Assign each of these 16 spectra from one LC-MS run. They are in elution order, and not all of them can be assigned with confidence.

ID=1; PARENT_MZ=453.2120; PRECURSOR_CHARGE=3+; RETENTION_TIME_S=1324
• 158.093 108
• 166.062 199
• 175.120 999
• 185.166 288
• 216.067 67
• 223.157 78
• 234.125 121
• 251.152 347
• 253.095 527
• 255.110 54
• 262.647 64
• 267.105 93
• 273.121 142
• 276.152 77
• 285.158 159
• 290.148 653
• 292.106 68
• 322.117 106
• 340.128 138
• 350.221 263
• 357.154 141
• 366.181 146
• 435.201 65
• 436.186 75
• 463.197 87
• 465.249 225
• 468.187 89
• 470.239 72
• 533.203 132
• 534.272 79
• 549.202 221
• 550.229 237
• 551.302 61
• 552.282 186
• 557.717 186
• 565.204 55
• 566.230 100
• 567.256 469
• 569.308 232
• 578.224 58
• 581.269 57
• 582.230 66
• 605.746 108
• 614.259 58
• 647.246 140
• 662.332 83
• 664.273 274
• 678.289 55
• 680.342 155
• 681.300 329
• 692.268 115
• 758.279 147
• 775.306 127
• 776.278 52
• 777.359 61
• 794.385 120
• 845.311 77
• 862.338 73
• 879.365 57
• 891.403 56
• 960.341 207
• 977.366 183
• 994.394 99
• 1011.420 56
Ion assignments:
y(1)-NH3: 158.093
y(1): 175.120
y(2)-NH3: 273.121
y(2): 290.148
int(HDS-H2O): 322.117
int(HDS): 340.128
int(IHD): 366.181
y(3)-H2O: 435.201
y(3)-NH3: 436.186
int(HDSQ): 468.187
y(4)-NH3: 550.229
y(9)-NH3 2+: 557.717
y(9) 2+: 566.230
y(4): 567.256
y(10)-NH3 2+: 614.259
y(5)-NH3: 647.246
y(5): 664.273
y(6)-NH3: 775.306
y(7)-NH3: 862.338
y(7): 879.365
y(8)-NH3: 977.366
y(8): 994.394
Peptide matches:
#1 IIHDSQN[Ammonia-loss]NYDR | speculative, 30%
#2 IIHDSQNN[Ammonia-loss]YDR | speculative, 25%
#3 IIHDSQ[Ammonia-loss]NNYDR | speculative, 15%
The site of the modification is ambiguous.

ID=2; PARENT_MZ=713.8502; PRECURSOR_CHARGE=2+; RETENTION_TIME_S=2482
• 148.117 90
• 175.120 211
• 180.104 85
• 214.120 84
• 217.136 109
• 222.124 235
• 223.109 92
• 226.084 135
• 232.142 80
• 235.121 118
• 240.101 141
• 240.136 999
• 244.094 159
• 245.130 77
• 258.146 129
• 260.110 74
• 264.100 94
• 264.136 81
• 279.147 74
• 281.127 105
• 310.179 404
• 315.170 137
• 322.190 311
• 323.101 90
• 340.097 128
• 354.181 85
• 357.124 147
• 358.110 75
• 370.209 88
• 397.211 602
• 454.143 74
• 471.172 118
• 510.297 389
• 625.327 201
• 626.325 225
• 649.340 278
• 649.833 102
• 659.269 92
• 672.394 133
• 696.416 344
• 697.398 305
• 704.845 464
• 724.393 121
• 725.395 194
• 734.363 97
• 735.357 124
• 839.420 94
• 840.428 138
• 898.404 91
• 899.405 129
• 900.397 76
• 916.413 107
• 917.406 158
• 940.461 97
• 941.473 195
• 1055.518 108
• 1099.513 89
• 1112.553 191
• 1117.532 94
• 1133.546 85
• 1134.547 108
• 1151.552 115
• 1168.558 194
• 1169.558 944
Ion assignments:
b(2)-H2O: 240.136
b(2): 258.146
y(2): 310.179
b(3): 315.170
b(4)-H2O: 354.181
y(3): 397.211
y(4): 510.297
y(5): 625.327
y(5) isotope: 626.325
parent-NH3 2+: 704.845
y(6): 724.393
y(6) isotope: 725.395
y(7): 839.420
y(7) isotope: 840.428
b(9)-H2O: 898.404
b(9)-H2O isotope: 899.405
b(9): 916.413
y(8): 940.461
b(11)-NH3: 1099.513
y(11): 1168.558
y(11) isotope: 1169.558
Peptide matches:
#1 EKGGNTDVDISYK at M+1 | firm, 99%
Calculated mass: 1424.6783 Da | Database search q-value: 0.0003 | Organism: Bombyx mori | Order not fixed by the main ion series: E1-K2, G4-N5, Y12-K13

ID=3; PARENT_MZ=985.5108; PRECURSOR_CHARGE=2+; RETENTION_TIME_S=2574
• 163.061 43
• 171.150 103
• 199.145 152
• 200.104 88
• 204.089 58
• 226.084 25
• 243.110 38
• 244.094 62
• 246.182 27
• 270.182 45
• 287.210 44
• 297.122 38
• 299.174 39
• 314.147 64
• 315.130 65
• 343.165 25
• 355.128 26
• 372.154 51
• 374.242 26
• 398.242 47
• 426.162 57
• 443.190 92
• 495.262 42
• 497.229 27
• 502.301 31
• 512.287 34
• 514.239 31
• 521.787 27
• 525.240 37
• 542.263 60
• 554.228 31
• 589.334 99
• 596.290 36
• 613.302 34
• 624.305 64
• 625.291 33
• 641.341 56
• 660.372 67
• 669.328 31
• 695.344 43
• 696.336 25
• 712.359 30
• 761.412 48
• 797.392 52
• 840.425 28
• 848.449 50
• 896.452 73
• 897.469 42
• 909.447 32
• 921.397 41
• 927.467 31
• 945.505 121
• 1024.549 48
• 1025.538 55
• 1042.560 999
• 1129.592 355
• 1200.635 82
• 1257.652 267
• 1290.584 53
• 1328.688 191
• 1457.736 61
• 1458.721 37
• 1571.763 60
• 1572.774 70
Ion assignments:
a(2): 171.150
b(2): 199.145
int(AQ): 200.104
int(NE-H2O): 226.084
int(QN): 243.110
int(NE): 244.094
y(2): 246.182
b(3): 270.182
int(NEA-H2O): 297.122
int(VAQ): 299.174
int(AQN): 314.147
int(NEA): 315.130
int(QNE): 372.154
y(3): 374.242
b(4): 398.242
int(AQNE): 443.190
b(5)-NH3: 495.262
y(4): 502.301
b(5): 512.287
y(10) 2+: 521.787
y(5): 589.334
b(6)-NH3: 624.305
y(6): 660.372
b(7)-NH3: 695.344
b(7): 712.359
y(7): 761.412
b(9): 840.425
y(8): 848.449
b(10)-H2O: 909.447
b(10): 927.467
y(9): 945.505
y(10)-H2O: 1024.549
y(10)-NH3: 1025.538
y(10): 1042.560
y(11): 1129.592
y(12): 1200.635
y(13): 1257.652
y(14): 1328.688
y(15): 1457.736
y(16): 1571.763
y(16) isotope: 1572.774
Peptide matches:
#1 VVAQNEAGASPPSTASQQVK at M+1 | firm, 99%
Calculated mass: 1967.9912 Da | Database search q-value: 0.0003 | Order not fixed by the main ion series: V19-K20

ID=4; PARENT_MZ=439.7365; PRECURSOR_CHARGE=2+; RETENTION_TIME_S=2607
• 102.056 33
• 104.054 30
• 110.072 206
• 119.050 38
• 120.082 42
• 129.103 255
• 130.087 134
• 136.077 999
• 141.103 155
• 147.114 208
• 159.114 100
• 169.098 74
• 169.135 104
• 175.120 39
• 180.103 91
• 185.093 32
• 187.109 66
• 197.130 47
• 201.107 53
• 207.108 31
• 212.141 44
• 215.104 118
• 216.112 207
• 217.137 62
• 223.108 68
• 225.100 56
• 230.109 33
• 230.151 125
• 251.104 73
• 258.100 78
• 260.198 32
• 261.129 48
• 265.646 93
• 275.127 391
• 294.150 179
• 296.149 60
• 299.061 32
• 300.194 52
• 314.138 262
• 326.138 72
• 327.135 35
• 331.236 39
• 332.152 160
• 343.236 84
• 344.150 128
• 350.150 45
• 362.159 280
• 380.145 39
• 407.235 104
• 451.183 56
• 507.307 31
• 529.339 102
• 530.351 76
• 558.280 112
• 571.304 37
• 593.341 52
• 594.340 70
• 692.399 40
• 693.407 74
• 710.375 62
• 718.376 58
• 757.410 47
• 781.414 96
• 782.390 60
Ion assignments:
immonium E: 102.056
y(1)-H2O: 129.103
y(1)-NH3: 130.087
immonium Y: 136.077
a(2): 141.103
y(1): 147.114
b(2): 169.098
y(2): 260.198
y(3): 331.236
int(SYE): 380.145
int(ASYE): 451.183
y(6): 710.375
y(7): 781.414
Peptide matches:
#1 PASYEAIK | fair, 75%

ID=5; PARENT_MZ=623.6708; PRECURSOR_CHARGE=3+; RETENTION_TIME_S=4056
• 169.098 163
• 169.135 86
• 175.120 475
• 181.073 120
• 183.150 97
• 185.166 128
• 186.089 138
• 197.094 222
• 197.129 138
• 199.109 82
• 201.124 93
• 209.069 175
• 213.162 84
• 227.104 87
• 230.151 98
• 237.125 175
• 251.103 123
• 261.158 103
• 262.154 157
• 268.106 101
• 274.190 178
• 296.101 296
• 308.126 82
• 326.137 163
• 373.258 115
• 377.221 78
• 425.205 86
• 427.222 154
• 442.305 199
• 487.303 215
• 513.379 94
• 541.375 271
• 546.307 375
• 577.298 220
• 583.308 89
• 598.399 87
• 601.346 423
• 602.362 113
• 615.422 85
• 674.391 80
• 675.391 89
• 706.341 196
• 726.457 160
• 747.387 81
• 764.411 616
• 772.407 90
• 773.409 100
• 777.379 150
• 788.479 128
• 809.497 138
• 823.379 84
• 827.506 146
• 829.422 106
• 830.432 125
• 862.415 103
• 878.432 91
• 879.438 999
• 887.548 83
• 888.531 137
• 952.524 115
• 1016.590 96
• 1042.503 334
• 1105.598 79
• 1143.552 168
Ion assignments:
y(1): 175.120
int(VI-CO): 185.166
int(GQ): 186.089
int(TV): 201.124
int(VI): 213.162
b(2): 230.151
y(2): 274.190
y(3): 373.258
b(4): 442.305
y(4): 487.303
a(5): 513.379
b(5): 541.375
b(6): 598.399
y(5): 601.346
b(7): 726.457
y(6)-NH3: 747.387
y(6): 764.411
b(8)-H2O: 809.497
b(8): 827.506
y(7)-NH3: 862.415
y(7): 879.438
y(8): 1042.503
b(10): 1105.598
y(9): 1143.552
Peptide matches:
#1 KTVIVGQTYDYNNVVR | firm, 99%
Calculated mass: 1867.9792 Da | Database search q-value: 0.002 | Organism: Bombyx mori | Order not fixed by the main ion series: K1-T2, V3-I4

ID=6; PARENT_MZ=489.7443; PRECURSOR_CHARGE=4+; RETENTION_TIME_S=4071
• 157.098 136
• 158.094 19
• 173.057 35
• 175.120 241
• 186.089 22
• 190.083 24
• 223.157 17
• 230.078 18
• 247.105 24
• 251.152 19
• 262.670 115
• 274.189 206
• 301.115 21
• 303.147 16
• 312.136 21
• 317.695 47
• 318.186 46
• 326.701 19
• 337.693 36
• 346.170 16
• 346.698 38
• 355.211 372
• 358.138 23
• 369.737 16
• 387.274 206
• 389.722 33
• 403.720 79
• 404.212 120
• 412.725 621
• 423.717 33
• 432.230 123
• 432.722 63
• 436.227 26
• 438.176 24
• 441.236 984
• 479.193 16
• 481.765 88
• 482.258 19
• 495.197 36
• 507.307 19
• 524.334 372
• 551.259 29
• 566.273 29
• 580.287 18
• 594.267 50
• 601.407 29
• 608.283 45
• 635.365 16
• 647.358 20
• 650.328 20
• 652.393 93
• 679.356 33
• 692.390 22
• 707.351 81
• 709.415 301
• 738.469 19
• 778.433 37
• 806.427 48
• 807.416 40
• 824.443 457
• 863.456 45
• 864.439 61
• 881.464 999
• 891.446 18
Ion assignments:
y(1)-NH3: 158.094
y(1): 175.120
y(6) 2+: 369.737
y(3): 387.274
b(4)-H2O: 479.193
y(5): 601.407
y(6): 738.469
Peptide matches:
#1 EEHTVATDDGYHLTVLR | tentative, 50%

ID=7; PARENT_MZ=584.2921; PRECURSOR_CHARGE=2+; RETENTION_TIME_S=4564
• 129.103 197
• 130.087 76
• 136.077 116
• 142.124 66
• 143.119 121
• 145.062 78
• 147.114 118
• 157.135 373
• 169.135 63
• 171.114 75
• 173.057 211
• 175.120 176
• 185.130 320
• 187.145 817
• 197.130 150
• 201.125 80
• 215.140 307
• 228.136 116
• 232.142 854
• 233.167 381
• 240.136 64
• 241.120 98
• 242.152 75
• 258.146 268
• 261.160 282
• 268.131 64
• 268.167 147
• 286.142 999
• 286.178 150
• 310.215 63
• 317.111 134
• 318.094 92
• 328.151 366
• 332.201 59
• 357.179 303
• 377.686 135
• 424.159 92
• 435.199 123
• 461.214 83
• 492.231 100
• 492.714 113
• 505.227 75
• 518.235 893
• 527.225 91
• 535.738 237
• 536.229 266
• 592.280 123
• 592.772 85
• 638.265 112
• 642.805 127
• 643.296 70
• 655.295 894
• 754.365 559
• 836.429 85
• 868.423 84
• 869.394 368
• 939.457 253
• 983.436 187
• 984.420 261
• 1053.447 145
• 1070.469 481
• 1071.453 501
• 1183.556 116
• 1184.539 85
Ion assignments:
y(1)-H2O: 129.103
y(1)-NH3: 130.087
immonium Y: 136.077
y(1): 147.114
b(2): 201.125
y(5) 2+: 377.686
y(3): 435.199
y(5): 754.365
y(6): 869.394
Peptide matches:
#1 TVPDYRQC[Carbamidomethyl]K at M+1 | speculative, 20%
#2 VQANYVMWR at M+1 | speculative, 20%
The evidence is split between these peptides.

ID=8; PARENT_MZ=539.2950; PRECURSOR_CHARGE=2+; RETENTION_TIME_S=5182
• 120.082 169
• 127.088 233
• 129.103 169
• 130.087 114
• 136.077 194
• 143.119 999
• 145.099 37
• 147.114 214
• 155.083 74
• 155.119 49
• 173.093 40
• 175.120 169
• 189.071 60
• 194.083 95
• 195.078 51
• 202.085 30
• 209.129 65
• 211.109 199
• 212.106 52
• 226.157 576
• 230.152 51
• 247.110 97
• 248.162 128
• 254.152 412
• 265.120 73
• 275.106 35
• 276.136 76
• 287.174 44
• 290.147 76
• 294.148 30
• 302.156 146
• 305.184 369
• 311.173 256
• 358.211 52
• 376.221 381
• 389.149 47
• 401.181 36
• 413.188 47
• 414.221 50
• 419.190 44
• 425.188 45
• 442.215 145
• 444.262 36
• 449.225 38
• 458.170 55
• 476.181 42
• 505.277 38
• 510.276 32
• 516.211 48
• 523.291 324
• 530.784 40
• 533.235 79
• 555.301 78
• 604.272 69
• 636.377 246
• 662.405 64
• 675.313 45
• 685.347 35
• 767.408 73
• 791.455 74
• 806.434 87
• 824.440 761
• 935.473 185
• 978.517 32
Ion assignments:
immonium F: 120.082
y(1)-H2O: 129.103
y(1)-NH3: 130.087
y(1): 147.114
int(GM): 189.071
a(2): 226.157
y(2)-H2O: 230.152
y(2): 248.162
b(2): 254.152
int(FAG): 276.136
y(3)-H2O: 287.174
b(3)-NH3: 294.148
int(GML): 302.156
y(3): 305.184
b(3): 311.173
y(4)-H2O: 358.211
y(4): 376.221
a(4): 414.221
b(4)-NH3: 425.188
b(4): 442.215
int(GMLF): 449.225
y(5)-H2O: 505.277
y(5): 523.291
parent-NH3 2+: 530.784
b(5): 555.301
y(6): 636.377
b(6)-NH3: 685.347
y(8)-H2O: 806.434
y(8): 824.440
y(9)-NH3: 935.473
Peptide matches:
#1 [Delta:H(2)C(2)]-VQGMLFAGTK | good, 85%
Calculated mass: 1076.5689 Da | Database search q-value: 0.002 | Order not fixed by the main ion series: V1-Q2

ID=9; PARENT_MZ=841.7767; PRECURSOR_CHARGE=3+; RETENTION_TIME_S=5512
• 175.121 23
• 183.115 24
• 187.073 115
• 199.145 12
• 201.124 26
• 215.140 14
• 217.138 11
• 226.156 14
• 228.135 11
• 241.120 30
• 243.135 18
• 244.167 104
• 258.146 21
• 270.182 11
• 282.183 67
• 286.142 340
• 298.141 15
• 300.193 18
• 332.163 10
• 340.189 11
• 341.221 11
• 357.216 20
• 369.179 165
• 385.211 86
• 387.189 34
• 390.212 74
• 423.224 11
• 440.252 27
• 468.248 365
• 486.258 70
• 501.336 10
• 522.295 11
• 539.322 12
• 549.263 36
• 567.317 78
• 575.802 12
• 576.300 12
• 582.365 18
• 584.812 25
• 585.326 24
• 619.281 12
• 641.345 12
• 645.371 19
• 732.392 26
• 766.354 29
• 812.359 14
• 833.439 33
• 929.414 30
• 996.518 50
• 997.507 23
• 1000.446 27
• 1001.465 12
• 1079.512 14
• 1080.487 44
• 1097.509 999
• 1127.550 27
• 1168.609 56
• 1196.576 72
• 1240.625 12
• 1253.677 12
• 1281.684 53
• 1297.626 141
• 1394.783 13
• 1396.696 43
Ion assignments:
a(2): 215.140
y(2)-H2O: 226.156
b(2): 243.135
y(2): 244.167
b(5)-H2O: 567.317
b(12)-H2O 2+: 575.802
b(12)-NH3 2+: 576.300
b(12) 2+: 584.812
b(13) 2+: 641.345
y(7): 645.371
y(8): 732.392
y(9): 833.439
b(10): 996.518
y(11): 1127.550
b(12): 1168.609
y(12): 1240.625
b(13): 1281.684
b(14): 1394.783
Peptide matches:
#1 IESVRPGAADTAIIMYTSGSTGVPK at M+2 | good, 90%
Calculated mass: 2520.2894 Da | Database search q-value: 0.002 | Organism: Bombyx mori | Order not fixed by the main ion series: I1-E2, S3-D10, T11-A12, M15-Y16, G19-V23, P24-K25

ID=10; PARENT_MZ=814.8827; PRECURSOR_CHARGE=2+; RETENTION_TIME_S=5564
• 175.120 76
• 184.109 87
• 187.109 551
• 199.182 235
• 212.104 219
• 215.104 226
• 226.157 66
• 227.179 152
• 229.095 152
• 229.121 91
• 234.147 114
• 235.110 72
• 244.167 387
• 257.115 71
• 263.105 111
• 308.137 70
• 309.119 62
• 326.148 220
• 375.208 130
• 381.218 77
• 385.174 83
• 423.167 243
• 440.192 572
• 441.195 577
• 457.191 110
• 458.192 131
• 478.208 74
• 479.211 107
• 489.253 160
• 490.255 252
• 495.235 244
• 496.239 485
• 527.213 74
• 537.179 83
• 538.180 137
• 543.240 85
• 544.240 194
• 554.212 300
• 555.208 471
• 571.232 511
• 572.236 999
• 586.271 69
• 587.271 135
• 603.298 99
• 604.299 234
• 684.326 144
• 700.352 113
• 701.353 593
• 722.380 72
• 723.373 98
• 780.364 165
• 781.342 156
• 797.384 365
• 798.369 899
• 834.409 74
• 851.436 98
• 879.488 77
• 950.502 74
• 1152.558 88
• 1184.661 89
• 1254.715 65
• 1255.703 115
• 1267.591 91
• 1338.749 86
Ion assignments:
a(2): 187.109
b(2): 215.104
y(2): 234.147
y(3): 381.218
y(4): 496.239
y(6): 723.373
y(7)-NH3: 834.409
y(7): 851.436
y(8): 950.502
y(10): 1152.558
y(11): 1267.591
Peptide matches:
#1 DVFN[Deamidated]SDVQNIDFSK | good, 95%
Calculated mass: 1627.7366 Da | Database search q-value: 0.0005 | Order not fixed by the main ion series: D1-V2, S5-D6, N9-I10, S13-K14

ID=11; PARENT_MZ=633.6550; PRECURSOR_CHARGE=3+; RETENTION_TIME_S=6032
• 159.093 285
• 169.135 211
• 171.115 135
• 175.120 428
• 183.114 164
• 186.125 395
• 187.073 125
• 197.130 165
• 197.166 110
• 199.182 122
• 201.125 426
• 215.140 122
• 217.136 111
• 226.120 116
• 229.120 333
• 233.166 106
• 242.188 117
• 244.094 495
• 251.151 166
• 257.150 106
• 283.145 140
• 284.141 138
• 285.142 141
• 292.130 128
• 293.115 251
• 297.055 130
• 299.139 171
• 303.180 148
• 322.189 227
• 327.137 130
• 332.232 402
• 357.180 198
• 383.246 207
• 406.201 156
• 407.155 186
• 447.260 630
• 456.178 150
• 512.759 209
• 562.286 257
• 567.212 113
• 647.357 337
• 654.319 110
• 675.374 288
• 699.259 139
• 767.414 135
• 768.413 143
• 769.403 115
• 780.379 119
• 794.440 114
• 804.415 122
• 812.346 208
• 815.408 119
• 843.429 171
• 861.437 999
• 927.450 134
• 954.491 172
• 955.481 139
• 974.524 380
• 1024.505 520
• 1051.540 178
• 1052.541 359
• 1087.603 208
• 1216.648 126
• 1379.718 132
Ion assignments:
a(2): 201.125
b(2): 229.120
y(3): 332.232
b(3): 357.180
int(YEL): 406.201
y(4): 447.260
int(YYE): 456.178
y(5): 562.286
y(6): 675.374
y(7): 804.415
b(6): 812.346
y(8)-H2O: 843.429
y(8): 861.437
y(9): 974.524
y(10): 1087.603
y(11): 1216.648
y(12): 1379.718
Peptide matches:
#1 IDQYYELLGELDN[Deamidated]GKK | firm, 99%
Calculated mass: 1897.9309 Da | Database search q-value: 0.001 | Order not fixed by the main ion series: I1-D2, G14-K16

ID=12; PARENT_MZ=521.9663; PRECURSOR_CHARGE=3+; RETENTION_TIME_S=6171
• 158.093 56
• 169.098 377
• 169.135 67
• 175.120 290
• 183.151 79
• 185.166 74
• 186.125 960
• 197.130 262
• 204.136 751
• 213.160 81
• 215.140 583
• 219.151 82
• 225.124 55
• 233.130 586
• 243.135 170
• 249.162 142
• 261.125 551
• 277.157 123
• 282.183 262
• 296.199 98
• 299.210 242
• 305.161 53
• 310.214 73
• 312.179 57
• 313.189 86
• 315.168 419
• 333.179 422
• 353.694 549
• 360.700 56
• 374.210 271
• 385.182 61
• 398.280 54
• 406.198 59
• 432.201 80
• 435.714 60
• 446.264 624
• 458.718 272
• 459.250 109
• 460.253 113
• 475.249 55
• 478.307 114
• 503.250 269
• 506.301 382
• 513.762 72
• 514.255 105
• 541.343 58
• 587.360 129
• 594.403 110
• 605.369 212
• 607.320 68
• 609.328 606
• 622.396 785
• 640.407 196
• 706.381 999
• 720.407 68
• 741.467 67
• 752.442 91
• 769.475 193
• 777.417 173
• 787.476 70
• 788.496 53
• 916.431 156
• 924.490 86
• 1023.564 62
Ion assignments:
int(AP): 169.098
y(2)-H2O: 186.125
y(2): 204.136
a(2): 215.140
b(2)-H2O: 225.124
int(PY-CO): 233.130
b(2): 243.135
int(YL-CO): 249.162
int(PY): 261.125
int(YL): 277.157
int(LK[Carbamidomethyl]): 299.210
y(3)-H2O: 315.168
y(3): 333.179
y(6) 2+: 353.694
int(PYL): 374.210
int(LK[Carbamidomethyl]V): 398.280
int(YLE): 406.198
y(4): 446.264
int(PYLE): 503.250
b(4): 541.343
y(5): 609.328
b(5)-H2O: 622.396
b(5): 640.407
y(6): 706.381
y(7): 777.417
b(6): 787.476
y(8): 924.490
y(9): 1023.564
Peptide matches:
#1 EILK[Carbamidomethyl]VFAPYLEGK | fair, 70%

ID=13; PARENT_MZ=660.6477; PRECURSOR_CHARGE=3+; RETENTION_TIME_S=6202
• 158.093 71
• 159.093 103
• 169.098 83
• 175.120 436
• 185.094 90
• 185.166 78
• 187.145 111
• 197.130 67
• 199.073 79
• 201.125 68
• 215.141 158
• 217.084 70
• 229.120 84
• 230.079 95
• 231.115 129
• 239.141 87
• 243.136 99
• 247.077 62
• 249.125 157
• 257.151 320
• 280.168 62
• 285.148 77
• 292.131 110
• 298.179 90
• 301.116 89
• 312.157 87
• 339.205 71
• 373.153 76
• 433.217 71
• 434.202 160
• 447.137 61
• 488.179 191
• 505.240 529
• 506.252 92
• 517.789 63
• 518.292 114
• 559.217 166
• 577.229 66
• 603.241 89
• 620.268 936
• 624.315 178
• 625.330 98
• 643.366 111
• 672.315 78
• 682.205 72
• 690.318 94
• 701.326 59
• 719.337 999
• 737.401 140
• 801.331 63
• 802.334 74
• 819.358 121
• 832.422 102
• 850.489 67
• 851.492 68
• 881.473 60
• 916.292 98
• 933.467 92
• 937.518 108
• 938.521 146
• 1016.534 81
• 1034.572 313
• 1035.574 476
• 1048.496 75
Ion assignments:
y(1)-NH3: 158.093
y(1): 175.120
int(TI-CO): 187.145
int(TI-H2O): 197.130
int(DT-H2O): 199.073
int(LD-CO): 201.125
int(TI): 215.141
int(DT): 217.084
int(LD): 229.120
int(ND): 230.079
int(LE): 243.136
a(2): 249.125
int(NDA): 301.116
b(3)-H2O: 373.153
y(4): 434.202
b(4)-H2O: 488.179
y(5): 505.240
b(5)-H2O: 559.217
b(5): 577.229
y(6)-NH3: 603.241
y(6): 620.268
b(6): 690.318
y(7)-H2O: 701.326
y(7): 719.337
b(7)-NH3: 802.334
b(7): 819.358
y(8): 832.422
y(9): 933.467
y(10): 1048.496
Peptide matches:
#1 EFNDALELDTIVN[Deamidated]ASGDR | firm, 99%
Calculated mass: 1978.9120 Da | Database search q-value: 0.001 | Organism: Bombyx mori | Order not fixed by the main ion series: E1-A5, S15-D17

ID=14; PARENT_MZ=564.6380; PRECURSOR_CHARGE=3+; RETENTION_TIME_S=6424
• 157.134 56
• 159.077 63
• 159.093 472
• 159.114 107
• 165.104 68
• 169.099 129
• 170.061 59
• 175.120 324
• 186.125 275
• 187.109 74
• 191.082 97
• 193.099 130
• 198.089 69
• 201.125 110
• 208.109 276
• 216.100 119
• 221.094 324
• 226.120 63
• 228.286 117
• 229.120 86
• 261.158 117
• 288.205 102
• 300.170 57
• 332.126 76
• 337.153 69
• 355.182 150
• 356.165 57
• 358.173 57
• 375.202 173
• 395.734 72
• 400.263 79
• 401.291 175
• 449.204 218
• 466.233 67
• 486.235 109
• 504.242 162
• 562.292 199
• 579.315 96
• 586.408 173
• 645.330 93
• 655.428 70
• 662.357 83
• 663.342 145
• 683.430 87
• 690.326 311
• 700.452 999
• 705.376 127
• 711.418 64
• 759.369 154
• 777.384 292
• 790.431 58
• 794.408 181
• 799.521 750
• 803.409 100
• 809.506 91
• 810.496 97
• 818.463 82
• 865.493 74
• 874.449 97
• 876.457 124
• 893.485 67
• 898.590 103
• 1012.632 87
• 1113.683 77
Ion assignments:
immonium W: 159.093
a(2): 159.114
b(2)-H2O: 169.099
b(2): 187.109
y(2): 261.158
y(5)-NH3 2+: 337.153
b(3)-H2O: 355.182
y(3)-NH3: 358.173
y(3): 375.202
y(4)-H2O: 486.235
y(4): 504.242
y(5): 690.326
b(5): 705.376
y(6): 803.409
b(6): 818.463
y(7): 874.449
Peptide matches:
#1 VSWK[Carbamidomethyl]FIALWENNK | fair, 65%
#2 [Carbamidomethyl]-VSWKFIALWENNK | speculative, 10%
The site of the modification is ambiguous.

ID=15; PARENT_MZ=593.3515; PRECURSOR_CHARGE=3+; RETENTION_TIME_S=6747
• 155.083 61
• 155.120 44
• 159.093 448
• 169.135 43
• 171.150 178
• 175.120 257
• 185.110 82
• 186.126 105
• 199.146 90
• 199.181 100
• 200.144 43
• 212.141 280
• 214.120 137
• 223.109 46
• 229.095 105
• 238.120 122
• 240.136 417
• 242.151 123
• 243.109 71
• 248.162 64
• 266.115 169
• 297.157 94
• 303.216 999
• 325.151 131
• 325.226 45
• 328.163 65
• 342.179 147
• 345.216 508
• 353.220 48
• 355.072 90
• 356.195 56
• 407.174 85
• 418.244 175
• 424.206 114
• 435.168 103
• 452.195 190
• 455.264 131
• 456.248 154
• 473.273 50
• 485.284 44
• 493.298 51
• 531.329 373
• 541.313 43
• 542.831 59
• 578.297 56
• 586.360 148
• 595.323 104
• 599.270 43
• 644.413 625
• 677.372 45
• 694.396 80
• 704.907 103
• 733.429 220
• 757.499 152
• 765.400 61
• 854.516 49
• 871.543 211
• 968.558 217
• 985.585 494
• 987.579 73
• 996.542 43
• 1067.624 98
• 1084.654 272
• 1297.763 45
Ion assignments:
int(VV-CO): 171.150
y(1): 175.120
int(NV-CO): 186.126
int(VV): 199.146
a(3): 212.141
int(NV): 214.120
int(NN): 229.095
b(3): 240.136
int(IQ): 242.151
int(QN): 243.109
y(2): 303.216
a(4): 325.226
int(VNN): 328.163
int(QNV): 342.179
b(4): 353.220
int(IQN): 356.195
y(3): 418.244
int(IQNV): 455.264
y(8) 2+: 493.298
y(4): 531.329
y(9) 2+: 542.831
b(6)-NH3: 578.297
b(6): 595.323
y(5): 644.413
b(7)-NH3: 677.372
b(7): 694.396
y(12)-NH3 2+: 704.907
y(6): 757.499
y(7)-NH3: 854.516
y(7): 871.543
y(8)-NH3: 968.558
y(8): 985.585
y(9)-NH3: 1067.624
y(9): 1084.654
y(11): 1297.763
Peptide matches:
#1 GS[Dehydrated]IIQNVVNNLIIDKR | good, 85%
Calculated mass: 1777.0210 Da | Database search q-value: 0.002 | Order not fixed by the main ion series: G1-I3

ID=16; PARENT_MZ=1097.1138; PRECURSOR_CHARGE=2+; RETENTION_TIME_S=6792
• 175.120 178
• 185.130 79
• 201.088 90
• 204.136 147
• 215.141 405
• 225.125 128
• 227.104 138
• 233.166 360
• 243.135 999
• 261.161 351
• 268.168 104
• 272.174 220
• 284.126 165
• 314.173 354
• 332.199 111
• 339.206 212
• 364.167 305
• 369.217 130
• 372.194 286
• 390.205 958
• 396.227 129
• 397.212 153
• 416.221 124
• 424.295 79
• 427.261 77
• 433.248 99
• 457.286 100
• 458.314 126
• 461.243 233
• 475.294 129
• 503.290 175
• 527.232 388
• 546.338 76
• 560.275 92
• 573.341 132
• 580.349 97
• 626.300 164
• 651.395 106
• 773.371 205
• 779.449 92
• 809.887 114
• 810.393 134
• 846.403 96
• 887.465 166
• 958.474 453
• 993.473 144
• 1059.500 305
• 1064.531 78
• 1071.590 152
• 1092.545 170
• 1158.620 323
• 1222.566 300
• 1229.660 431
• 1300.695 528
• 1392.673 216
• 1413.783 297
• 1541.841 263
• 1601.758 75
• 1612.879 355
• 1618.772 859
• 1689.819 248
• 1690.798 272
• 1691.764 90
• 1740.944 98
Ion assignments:
y(1): 175.120
b(2): 185.130
int(LGP): 268.168
b(4): 339.206
int(GPLQ): 396.227
y(4): 458.314
y(5): 573.341
b(6): 580.349
b(7): 651.395
b(8): 779.449
y(8): 887.465
y(10): 1071.590
y(11): 1158.620
y(12): 1229.660
y(13): 1300.695
y(14): 1413.783
y(15): 1541.841
y(16): 1612.879
y(17): 1740.944
Peptide matches:
#1 ALGPLQAQLAASLAAQDDLVAR at M+1 | firm, 99%
Calculated mass: 2191.1961 Da | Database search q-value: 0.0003 | Organism: Bombyx mori | Order not fixed by the main ion series: A1-L2, G3-P4, L13-A14, A15-D17, L19-A21

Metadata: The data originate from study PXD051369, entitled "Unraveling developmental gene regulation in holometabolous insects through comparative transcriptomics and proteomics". Sample species: Bombyx mori. Sample details: material: whole animal; time: egg, freshly laid (white); stage: egg. Enzymatic digestion was performed using trypsin. Data were collected with HCD fragmentation on Orbitrap Exploris 480.